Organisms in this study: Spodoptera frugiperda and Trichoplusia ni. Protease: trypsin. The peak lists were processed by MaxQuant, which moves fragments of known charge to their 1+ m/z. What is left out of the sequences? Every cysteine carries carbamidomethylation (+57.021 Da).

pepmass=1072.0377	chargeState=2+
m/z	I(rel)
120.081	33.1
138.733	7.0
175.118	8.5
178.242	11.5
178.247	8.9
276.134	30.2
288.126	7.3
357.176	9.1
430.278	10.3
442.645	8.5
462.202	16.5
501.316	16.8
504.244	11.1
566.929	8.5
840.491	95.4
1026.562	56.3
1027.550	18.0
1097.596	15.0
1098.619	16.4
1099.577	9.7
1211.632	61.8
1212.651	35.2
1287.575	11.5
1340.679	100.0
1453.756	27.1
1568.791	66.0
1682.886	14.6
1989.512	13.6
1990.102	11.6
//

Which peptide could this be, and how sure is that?
  DAFQLDLENAGEPLEALAAR | confident, 99%

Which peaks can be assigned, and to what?
Imm-F (120.081), y1 (175.118), int(FQ) (276.134), int(QLD) (357.176), y4 (430.278), b4 (462.202), y5 (501.316), int(FQLD) (504.244), y8 (840.491), y10 (1026.562), y11 (1097.596), y12 (1211.632), y13 (1340.679), y14 (1453.756), y15 (1568.791)